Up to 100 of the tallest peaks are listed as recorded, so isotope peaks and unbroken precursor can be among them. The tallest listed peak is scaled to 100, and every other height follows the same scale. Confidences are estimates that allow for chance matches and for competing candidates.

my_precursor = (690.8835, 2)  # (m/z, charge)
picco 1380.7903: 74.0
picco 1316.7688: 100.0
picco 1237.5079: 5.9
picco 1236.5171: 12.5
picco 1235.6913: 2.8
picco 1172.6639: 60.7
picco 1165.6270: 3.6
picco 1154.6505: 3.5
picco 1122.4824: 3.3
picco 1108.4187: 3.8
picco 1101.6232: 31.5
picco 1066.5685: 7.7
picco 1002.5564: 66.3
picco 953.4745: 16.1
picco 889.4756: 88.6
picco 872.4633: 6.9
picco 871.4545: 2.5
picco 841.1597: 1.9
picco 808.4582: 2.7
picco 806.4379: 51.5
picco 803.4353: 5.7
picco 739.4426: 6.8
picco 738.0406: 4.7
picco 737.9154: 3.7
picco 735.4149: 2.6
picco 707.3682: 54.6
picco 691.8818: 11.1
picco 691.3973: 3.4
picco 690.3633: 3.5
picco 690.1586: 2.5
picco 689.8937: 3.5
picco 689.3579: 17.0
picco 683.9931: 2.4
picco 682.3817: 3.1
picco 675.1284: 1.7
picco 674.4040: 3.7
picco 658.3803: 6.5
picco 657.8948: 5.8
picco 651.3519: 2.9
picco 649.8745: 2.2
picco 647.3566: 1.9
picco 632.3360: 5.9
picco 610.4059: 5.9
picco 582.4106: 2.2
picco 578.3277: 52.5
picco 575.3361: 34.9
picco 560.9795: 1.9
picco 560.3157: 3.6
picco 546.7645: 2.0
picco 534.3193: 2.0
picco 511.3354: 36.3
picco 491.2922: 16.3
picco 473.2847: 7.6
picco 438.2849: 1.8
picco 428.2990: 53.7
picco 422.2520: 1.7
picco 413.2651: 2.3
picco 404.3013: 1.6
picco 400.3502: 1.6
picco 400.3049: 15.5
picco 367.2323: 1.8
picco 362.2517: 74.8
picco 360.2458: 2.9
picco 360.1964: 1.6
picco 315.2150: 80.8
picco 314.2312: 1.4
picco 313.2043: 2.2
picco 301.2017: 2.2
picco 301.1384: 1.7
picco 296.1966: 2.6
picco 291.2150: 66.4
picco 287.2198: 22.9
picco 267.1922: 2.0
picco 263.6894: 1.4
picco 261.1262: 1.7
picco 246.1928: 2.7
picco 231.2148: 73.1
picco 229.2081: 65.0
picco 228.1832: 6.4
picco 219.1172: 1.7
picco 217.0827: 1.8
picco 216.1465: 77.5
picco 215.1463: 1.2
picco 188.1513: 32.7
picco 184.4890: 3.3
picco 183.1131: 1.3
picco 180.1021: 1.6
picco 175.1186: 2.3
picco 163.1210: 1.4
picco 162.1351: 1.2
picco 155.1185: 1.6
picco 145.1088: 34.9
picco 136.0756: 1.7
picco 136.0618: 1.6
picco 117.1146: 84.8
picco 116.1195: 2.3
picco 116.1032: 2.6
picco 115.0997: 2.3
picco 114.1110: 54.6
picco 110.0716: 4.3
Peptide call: [+144.1021]-AVLM[+15.9949]VESEAK[+144.1021]
Confidence: 0.99
Modifications: an iTRAQ 4-plex tag on the N-terminus, oxidation on M4 and an iTRAQ 4-plex tag on K10; Elemental formula: C54[13C]6H105N13[15N]2O19S; Calculated monoisotopic mass: 1379.7574 Da; Precursor mass error: -3.6 ppm; Matched intensity: 65%; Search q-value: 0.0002; Species: Neisseria gonorrhoeae; Precursor neutral mass: 1379.752 Da; Order not fixed by the main ion series: none
Peak labels:
114.1110: reporter ion
116.1032: reporter ion
116.1195: reporter ion
117.1146: reporter ion
145.1088: whole tag
188.1513: a1
216.1465: b1
217.0827: internal ES
261.1262: internal LM[+15.9949]
287.2198: a2
291.2150: y1
315.2150: b2
360.1964: internal VLM[+15.9949]
362.2517: y2
400.3049: a3
428.2990: b3
473.2847: y3-H2O
491.2922: y3
511.3354: b4-CH4SO
560.3157: y4-H2O
575.3361: b4
578.3277: y4
610.4059: b5-CH4SO
674.4040: b5
707.3682: y5
739.4426: b6-CH4SO
806.4379: y6
872.4633: b7-H2O
889.4756: y7-CH4SO
953.4745: y7
1002.5564: y8-CH4SO
1101.6232: y9-CH4SO
1165.6270: y9

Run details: Species of origin: Neisseria gonorrhoeae. Conditions of this sample: material: cells; medium: GC agar; time: 20 h growth; extract: whole-cell lysate, tryptic peptides; itraq channels: reference strain ATCC 49226 (114) and three cephalosporin-resistant clinical isolates (115, 116, 117). The digest was prepared with trypsin. MS instrument: Q Exactive.